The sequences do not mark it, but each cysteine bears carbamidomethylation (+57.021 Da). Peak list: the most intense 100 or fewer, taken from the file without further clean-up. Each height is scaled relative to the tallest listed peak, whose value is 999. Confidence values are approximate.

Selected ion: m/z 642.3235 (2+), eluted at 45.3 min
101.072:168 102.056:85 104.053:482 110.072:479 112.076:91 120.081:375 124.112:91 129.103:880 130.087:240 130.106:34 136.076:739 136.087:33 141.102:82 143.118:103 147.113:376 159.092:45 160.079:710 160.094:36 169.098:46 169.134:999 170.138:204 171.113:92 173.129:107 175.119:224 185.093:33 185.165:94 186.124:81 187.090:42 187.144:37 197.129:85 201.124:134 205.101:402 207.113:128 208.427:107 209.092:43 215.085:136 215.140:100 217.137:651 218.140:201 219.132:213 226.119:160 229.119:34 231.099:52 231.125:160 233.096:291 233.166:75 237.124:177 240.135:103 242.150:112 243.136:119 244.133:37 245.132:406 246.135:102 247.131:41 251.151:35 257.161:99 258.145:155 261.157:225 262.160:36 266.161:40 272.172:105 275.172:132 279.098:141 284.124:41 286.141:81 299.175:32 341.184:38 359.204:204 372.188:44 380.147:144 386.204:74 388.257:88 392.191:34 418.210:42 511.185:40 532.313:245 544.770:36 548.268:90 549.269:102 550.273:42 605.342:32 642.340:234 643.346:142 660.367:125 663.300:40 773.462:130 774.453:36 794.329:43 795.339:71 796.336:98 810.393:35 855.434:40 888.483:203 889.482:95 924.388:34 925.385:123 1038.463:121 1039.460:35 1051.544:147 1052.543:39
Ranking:
#1 MTYDIQGSLQK - 99%
Elemental formula: C55H90N14O19S | Calculated monoisotopic mass: 1282.6227 Da | Cleavages seen: 8 of 10 | Taxon: Felis catus | Observed mass: 1282.632 Da | Order not shown by the fragments: M1-T2, G7-S8
Peak labels: immonium Q 101.072; immonium M 104.053; y1-18 129.103; y1-17 130.087; y1-18 13C 130.106; immonium Y 136.076; y1 147.113; a2 205.101; b2-18 215.085; b2 233.096; y2-18 257.161; y2-17 258.145; y2 275.172; int TYD 380.147; int IQGS 386.204; y3 388.257; b4 511.185; y5 532.313; y6 660.367; y8 888.483; y8 13C 889.482; y9 1051.544; y9 13C 1052.543

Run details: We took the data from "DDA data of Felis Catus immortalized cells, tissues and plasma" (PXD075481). The biological source of the sample is Felis catus. Tissue homogenized in 8 M urea, reduced (TCEP), alkylated (iodoacetamide), trypsin digested, C18 cleaned; nanoLC DDA on Q Exactive HF, mostly 4 h gradients, three replicate runs per tissue. The sample: material: brain tissue; health: healthy. The protease here was trypsin. Data were collected with HCD fragmentation on Q Exactive HF.